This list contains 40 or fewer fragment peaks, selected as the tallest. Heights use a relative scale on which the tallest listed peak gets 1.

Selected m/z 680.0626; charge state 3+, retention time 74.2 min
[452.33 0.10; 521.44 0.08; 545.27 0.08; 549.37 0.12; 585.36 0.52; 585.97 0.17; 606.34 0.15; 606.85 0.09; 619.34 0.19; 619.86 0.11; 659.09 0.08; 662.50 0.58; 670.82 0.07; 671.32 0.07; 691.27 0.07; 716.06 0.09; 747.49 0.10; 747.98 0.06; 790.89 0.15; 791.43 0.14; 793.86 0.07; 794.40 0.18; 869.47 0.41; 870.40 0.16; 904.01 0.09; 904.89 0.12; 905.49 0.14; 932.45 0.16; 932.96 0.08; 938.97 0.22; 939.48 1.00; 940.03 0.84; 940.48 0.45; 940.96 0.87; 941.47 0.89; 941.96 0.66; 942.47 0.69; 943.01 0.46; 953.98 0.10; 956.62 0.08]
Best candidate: [+304.2071]-FGVK[+304.2071]EPNISPWR
Confidence in the match: 90%
Could also be: none
PTMs: a TMTpro tag on the N-terminus and a TMTpro tag on K4
Molecular formula: C83[13C]14H150N20[15N]4O23
Mass error: +0.1 ppm
Matched intensity: 19%
Cleavages seen: 7 of 11
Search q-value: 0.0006
Protein: phospholipase C (KY5_7016, A0A291QKM9)
Location: 426-437
Organism: Streptomyces formicae
Observed mass: 2037.166 Da
Residues the ladder does not order: G2-V3, K4-E5, P6-N7, P10-W11
Assigned peaks:
[452.33 0.10 b1; 521.44 0.08 n/a; 545.27 0.08 y4; 549.37 0.12 n/a; 585.36 0.52 b5²⁺; 585.97 0.17 n/a; 606.34 0.15 n/a; 606.85 0.09 n/a; 619.34 0.19 n/a; 619.86 0.11 n/a; 659.09 0.08 n/a; 662.50 0.58 n/a; 670.82 0.07 n/a; 671.32 0.07 n/a; 691.27 0.07 b7²⁺; 716.06 0.09 y9²⁺; 747.49 0.10 b8²⁺; 747.98 0.06 n/a; 790.89 0.15 b9²⁺; 791.43 0.14 n/a; 793.86 0.07 n/a; 794.40 0.18 y11²⁺; 869.47 0.41 y7; 870.40 0.16 y7 13C; 904.01 0.09 n/a; 904.89 0.12 n/a; 905.49 0.14 n/a; 932.45 0.16 b11²⁺; 932.96 0.08 n/a; 938.97 0.22 n/a; 939.48 1.00 n/a; 940.03 0.84 n/a; 940.48 0.45 n/a; 940.96 0.87 n/a; 941.47 0.89 n/a; 941.96 0.66 n/a; 942.47 0.69 n/a; 943.01 0.46 n/a; 953.98 0.10 n/a; 956.62 0.08 n/a]

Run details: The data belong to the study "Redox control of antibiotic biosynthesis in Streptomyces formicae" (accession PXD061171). In terms of species, the sample is from Streptomyces formicae. The sample: material: whole-cell biomass; medium: SFM agar; time: 5 days growth. The proteins had been digested by trypsin. MS instrument: Orbitrap Eclipse | fragmentation: CID. Fragment m/z values are accurate only to about 0.5.